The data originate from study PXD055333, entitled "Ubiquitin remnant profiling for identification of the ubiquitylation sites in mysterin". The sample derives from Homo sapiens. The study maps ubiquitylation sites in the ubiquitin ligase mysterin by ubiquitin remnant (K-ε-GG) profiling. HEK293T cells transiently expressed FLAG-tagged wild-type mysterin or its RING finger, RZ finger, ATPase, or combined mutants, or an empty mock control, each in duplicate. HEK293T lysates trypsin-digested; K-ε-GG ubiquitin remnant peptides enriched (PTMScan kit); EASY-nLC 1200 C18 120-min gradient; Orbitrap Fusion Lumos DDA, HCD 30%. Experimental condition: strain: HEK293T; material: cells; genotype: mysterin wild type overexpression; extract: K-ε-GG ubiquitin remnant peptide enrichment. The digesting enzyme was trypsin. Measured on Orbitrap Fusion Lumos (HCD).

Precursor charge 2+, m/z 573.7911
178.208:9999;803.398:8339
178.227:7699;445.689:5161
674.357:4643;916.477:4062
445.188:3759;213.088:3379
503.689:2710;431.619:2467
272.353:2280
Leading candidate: ETIEQEK(gg)R
Probability: 0.90
Elemental formula: C46H79N15O19
Error: -0.0 ppm
Protein: Thymosin beta-10 (TMSB10, P63313)
Observed mass: 1145.568 Da
Fragment ions: 213.088 is b_2-H2O; 674.357 is y_4; 803.398 is y_5; 916.477 is y_6